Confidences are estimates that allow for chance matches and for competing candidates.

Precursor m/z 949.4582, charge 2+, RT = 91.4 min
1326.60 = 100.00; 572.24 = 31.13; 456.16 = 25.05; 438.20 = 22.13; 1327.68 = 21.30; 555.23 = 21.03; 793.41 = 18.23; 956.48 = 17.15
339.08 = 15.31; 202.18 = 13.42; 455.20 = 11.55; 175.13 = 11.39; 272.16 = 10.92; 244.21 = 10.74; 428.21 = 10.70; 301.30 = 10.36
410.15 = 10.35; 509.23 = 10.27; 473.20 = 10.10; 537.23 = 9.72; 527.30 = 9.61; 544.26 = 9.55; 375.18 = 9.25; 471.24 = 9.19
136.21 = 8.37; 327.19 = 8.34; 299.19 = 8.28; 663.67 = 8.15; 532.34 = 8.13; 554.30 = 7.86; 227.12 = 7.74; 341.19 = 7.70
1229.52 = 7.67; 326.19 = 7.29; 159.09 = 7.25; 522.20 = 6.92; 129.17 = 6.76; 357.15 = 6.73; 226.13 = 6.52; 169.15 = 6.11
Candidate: N(deam)GVSNVPSWYGTLFAER
Estimated confidence: highly likely, 95%
Modifications: deamidation on N1 | Precursor error: +0.6 ppm | Matched intensity: 67% | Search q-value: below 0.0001 | Protein: Putative HD domain protein (SPN3US_0251, G5DEZ4) | Taxon: Salmonella phage | Order not shown by the fragments: N1-V3, S4-N5, S8-W9, G11-L13, A15-E16
Marked peaks:
y1	175.13
y3	375.18
y4	522.20
y7	793.41
y8	956.48
y10	1229.52
y11	1326.60
y11²⁺	663.67
b3	272.16
b5	473.20
b6	572.24
y3-H2O	357.15
b4-H2O	341.19
b5-H2O	455.20
b5-NH3	456.16
b6-H2O	554.30
b6-NH3	555.23
a3	244.21
a6	544.26
immonium Y	136.21
immonium W	159.09
y11 iso1	1327.68

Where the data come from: organism=Salmonella phage SPN3US. Experimental condition: material: cells; medium: M9CA medium with glucose. Protein digestion was performed with trypsin. Note that the instrument was Orbitrap Fusion Lumos. The fragment scans are low resolution (about ±0.5 m/z).